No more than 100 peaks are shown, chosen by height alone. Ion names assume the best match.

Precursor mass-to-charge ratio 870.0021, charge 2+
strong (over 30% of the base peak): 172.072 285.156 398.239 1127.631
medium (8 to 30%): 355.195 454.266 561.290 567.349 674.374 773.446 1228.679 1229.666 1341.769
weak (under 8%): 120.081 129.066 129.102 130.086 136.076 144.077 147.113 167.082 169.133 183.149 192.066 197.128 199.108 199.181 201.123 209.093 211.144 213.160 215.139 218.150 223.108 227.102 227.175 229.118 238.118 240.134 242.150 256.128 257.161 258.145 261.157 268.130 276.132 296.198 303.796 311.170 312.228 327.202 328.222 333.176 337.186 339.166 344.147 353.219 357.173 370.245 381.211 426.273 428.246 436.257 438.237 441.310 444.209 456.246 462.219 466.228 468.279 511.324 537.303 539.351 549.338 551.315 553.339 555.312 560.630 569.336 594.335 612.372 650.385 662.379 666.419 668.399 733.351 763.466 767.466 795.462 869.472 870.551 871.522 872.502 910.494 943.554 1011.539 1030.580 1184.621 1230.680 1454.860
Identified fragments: 147.113 y1+ | 218.150 y2+ | 333.176 y3+ | 462.219 y4+ | 561.290 y5+ | 674.374 y6+ | 773.446 y7+ | 872.502 y8+ | 943.554 y9+ | 1030.580 y10+ | 1127.631 y11+ | 1228.679 y12+ | 1341.769 y13+ | 1454.860 y14+ | 172.072 b1+ | 285.156 b2+ | 398.239 b3+ | 511.324 b4+ | 612.372 b5+ | 129.102 y1-H2O+ | 130.086 y1-NH3+ | 201.123 y2-NH3+ | 444.209 y4-H2O+ | 428.246 y8-NH3++ | 555.312 y11-H2O++ | 662.379 y13-H2O++ | 268.130 b2-NH3+ | 381.211 b3-NH3+ | 144.077 a1+ | 257.161 a2+ | 370.245 a3+ | 197.128 internal LT-H2O | 199.108 internal TP | 199.181 internal LL-CO | 213.160 internal VI | 215.139 internal LT | 227.175 internal LL | 229.118 internal VE | 238.118 internal PSA-H2O | 240.134 internal SAV-H2O | 256.128 internal PSA | 258.145 internal SAV | 312.228 internal VVI | 328.222 internal LLT | 344.147 internal VED | 355.195 internal PSAV | 441.310 internal LLLT | 454.266 internal PSAVV | 567.349 internal PSAVVI
Peptide matches:
#1 [+43.0058]-QLLLTPSAVVIVEDAK: 90%
Chemical formula: C78H135N19O25
Theoretical neutral mass: 1737.9877 Da
Intensity explained: 82%
Bond coverage: 15 of 15
Protein: Unconventional myosin-Ic (Myo1c, Q9WTI7)
Protein positions: 939-954

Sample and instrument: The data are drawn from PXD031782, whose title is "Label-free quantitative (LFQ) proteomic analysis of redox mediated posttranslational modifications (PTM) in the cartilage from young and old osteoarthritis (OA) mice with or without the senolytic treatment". Organism: Mus musculus. Conditions of this sample: strain: C57BL/6; material: knee joint cartilage; health: osteoarthritis (anterior cruciate ligament transection). Proteolysis was carried out with trypsin. What were the spectra measured on? Q Exactive HF.